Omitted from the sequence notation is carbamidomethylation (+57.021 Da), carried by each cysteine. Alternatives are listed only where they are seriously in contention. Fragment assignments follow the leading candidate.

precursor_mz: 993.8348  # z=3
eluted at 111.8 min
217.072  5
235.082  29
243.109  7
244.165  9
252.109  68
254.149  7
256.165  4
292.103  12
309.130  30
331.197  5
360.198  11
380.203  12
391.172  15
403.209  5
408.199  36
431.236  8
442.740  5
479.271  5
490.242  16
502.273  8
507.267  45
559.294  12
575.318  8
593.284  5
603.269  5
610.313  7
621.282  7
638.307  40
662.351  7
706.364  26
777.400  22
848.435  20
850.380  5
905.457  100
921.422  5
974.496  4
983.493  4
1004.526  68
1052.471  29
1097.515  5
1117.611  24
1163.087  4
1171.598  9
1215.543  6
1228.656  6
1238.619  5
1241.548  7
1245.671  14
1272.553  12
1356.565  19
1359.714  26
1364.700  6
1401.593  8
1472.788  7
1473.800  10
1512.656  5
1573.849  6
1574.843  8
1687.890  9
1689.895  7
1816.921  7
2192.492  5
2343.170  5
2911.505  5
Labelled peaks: 360.20 y3+ +GQR | 431.24 y4+ +A | 502.27 y5+ +A | 559.29 y6+ +G | 706.36 y7+ +F | 777.40 y8+ +A | 848.44 y9+ +A | 905.46 y10+ +G | 1004.53 y11+ +V | 1117.61 y12+ +L | 1245.67 y13+ +Q | 1359.71 y14+ +N | 1472.79 y15+ +I | 1573.85 y16+ +T | 1687.89 y17+ +N | 1816.92 y18+ +E | 1171.60 y23++ | 1364.70 y27++ | 252.11 b2+ +NH | 309.13 b3+ +G | 408.20 b4+ +V | 507.27 b5+ +V | 638.31 b6+ +M | 850.38 b8+ +PD | 921.42 b9+ +A | 1163.09 y23-NH3++ | 235.08 b2-NH3+ | 292.10 b3-NH3+ | 391.17 b4-NH3+ | 490.24 b5-NH3+ | 621.28 b6-NH3+ | 380.20 a4+ | 479.27 a5+ | 610.31 a6+ | 243.11 int(NQ) | 256.17 int(GVV) | 1473.80 y15+ isotope | 1574.84 y16+ isotope
Matches:
1. NHGVVMPDANKENTINQLVGAAFGAAGQR [low]
2. NHGVVMPDANKENTLNQLVGAAFGAAGQR [low]
The I/L forms fit the peaks equally well.
Observed mass: 2978.483 Da

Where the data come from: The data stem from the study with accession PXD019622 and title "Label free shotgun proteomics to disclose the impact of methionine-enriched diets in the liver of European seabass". The sample was sourced from Dicentrarchus labrax. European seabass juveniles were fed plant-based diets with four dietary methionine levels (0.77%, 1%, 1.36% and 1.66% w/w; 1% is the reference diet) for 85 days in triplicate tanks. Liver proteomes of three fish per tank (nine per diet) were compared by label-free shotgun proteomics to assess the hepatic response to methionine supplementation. Enzymatic digestion was performed using trypsin. MS instrument: Q Exactive.